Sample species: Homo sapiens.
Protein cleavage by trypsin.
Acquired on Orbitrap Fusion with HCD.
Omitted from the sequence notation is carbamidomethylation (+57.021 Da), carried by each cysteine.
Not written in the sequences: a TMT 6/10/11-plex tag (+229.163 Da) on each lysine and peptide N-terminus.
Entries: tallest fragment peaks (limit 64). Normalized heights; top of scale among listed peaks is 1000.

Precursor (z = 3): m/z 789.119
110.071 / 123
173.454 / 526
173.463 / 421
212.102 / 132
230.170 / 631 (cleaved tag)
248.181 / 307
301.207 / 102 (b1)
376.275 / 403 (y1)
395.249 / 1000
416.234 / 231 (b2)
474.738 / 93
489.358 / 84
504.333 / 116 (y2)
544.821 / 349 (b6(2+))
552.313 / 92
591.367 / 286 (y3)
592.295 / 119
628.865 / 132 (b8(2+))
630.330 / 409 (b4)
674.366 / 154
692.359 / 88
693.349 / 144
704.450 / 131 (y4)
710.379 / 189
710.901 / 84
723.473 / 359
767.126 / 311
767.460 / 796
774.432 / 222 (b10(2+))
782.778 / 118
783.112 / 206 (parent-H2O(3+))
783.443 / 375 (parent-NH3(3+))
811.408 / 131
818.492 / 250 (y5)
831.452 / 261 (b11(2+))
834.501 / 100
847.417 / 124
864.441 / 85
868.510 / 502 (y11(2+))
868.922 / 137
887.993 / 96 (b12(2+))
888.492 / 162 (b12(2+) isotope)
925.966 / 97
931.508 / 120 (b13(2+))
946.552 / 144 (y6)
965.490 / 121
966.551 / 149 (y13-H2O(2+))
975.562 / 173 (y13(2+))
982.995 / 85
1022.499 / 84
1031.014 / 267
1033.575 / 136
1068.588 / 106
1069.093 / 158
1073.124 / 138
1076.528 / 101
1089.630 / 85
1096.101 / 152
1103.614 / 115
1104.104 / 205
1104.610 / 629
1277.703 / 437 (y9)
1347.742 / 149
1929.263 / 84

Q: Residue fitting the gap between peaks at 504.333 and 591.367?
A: Subtraction gives 87.034, which matches the residue mass of serine (S) (87.032).

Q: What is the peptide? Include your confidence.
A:
* ADVDTKPAYQNLSQK, probability 0.99

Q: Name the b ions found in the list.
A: b1, b2, b4, b6, b8, b10, b11, b12 and b13.

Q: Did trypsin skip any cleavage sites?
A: It has none.

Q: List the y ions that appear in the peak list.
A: y1, y2, y3, y4, y5, y6, y9, y11 and y13.